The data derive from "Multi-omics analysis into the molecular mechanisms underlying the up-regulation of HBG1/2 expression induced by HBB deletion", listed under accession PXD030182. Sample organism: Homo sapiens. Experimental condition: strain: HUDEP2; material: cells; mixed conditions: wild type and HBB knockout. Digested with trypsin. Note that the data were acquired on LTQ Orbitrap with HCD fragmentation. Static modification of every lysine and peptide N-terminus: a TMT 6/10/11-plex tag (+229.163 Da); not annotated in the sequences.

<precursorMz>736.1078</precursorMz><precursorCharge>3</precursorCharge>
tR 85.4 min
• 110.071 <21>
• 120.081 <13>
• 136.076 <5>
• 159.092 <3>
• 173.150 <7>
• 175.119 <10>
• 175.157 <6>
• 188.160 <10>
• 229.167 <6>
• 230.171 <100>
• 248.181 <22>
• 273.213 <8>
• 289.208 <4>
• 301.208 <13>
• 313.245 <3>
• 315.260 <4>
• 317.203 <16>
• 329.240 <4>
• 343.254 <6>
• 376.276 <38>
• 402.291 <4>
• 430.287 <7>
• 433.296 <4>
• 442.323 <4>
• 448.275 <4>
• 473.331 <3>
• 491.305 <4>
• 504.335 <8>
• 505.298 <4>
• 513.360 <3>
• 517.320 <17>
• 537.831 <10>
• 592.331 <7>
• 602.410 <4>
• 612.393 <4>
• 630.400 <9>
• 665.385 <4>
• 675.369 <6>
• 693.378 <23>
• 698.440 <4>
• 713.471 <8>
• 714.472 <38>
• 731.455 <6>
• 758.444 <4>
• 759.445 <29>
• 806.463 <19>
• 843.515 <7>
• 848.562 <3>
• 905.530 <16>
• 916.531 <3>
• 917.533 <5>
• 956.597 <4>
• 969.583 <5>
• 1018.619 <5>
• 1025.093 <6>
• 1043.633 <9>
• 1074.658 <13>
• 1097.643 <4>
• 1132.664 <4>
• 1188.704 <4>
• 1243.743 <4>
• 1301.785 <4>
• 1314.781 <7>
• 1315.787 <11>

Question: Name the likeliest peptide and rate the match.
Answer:
1. AFGSTIVINPEKDK - 99%

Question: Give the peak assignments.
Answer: imm F at 120.08 | cleaved tag at 230.17 | a1 at 273.21 | b1 at 301.21 | y1 at 376.28 | b2 at 448.28 | y2 at 491.31 | b3 at 505.30 | y5²⁺ at 537.83 | b4 at 592.33 | a5 at 665.39 | b5-H2O at 675.37 | b5 at 693.38 | b6 at 806.46 | y3 at 848.56 | b7 at 905.53 | b8 at 1018.62 | y5 at 1074.66 | b9 at 1132.66 | y6 at 1188.70 | y7 at 1301.79
Another precursor seems to contribute: SISLEPLQK/2 at m/z 736.96, with b2 at 430.29 | y2 at 504.34 | b3 at 517.32 | b4 at 630.40 | y4 at 714.47 | b5 at 759.45 | y5 at 843.52 | y6 at 956.60 | b7 at 969.58 | y7 at 1043.63 | b8 at 1097.64